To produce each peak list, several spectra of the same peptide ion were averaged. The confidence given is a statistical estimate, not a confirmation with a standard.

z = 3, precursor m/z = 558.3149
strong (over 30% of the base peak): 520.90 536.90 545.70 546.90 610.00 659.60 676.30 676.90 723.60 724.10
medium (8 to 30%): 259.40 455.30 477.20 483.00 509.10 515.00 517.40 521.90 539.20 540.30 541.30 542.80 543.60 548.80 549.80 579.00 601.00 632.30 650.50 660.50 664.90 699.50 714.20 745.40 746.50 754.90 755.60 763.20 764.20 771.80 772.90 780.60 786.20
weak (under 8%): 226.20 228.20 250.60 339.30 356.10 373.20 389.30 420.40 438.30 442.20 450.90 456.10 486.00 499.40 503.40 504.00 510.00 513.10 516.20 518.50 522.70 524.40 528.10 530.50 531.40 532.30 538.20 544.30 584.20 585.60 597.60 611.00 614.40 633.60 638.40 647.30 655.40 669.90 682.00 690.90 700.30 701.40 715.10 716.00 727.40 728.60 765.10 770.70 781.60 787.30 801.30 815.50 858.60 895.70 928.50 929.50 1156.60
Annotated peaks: y3 (389.30), y4 (517.40), y4++ (259.40), y5 (632.30), y6 (745.40), y7 (858.60), y9++ (545.70), y10++ (610.00), y11++ (659.60), y12++ (723.60), y13++ (780.60), y13+++ (520.90), b3 (356.10), b4 (455.30), b5 (584.20), b6 (655.40), b7 (815.50), b8 (928.50), b10 (1156.60), b10++ (579.00), b12++ (699.50), b13++ (764.20), y6-H2O (727.40), y10-H2O++ (601.00), y11-H2O++ (650.50), b13-H2O++ (754.90), y4 13C (518.50), y6 13C (746.50)
Proposed sequence: LNKVEAC[+57.0215]LLDKLEK - 99%
PTMs: carbamidomethylation on C7
Calculated mass: 1671.9229 Da
Matched intensity: 41%
Backbone bonds with an ion: 13 of 13
Protein: Gamma-interferon-inducible lysosomal thiol reductase (Ifi30, Q499T2)

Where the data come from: The sample analysed here came from Rattus norvegicus. Peptide fragmentation: CID. Low-resolution MS/MS; allow 0.5 m/z on fragment masses.